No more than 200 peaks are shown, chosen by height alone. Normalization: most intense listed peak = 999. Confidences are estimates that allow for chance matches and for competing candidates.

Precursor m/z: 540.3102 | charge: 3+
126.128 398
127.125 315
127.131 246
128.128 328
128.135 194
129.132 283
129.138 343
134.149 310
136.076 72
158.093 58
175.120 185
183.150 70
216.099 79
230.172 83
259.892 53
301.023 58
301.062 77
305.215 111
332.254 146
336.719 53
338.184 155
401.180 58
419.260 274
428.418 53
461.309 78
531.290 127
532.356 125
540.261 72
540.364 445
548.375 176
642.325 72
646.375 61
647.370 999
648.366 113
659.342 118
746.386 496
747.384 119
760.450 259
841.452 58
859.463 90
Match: [+304.2071]-NLDLLSQLNER [99%]
PTMs: a TMTpro tag on the N-terminus | Theoretical neutral mass: 1617.9011 Da | Precursor error: +4.7 ppm | Matched intensity: 74% | Source protein: Rab5 GDP/GTP exchange factor (Rabgef1, Q9JM13) | Residues: 413-423 | Protein's organism: Mus musculus | Precursor neutral mass: 1617.909 Da
Assignments: 175.12 y1, 531.29 y4, 659.34 y5, 746.39 y6, 859.46 y7, 419.26 b1, 647.37 b3, 760.45 b4, 158.09 y1-17, 401.18 y3-17, 642.33 y5-17, 841.45 y7-18, 216.10 int. SQ, 305.22 whole tag, 126.13 reporter ion, 127.13 reporter ion, 127.13 reporter ion, 128.13 reporter ion, 128.14 reporter ion, 129.13 reporter ion, 129.14 reporter ion, 134.15 reporter ion, 747.38 y6 isotope

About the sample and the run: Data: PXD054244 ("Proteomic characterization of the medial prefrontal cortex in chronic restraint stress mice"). Species sampled: Mus musculus. Conditions of this sample: material: medial prefrontal cortex. Digestion of the proteins employed trypsin. MS/MS acquired on Orbitrap Fusion Lumos.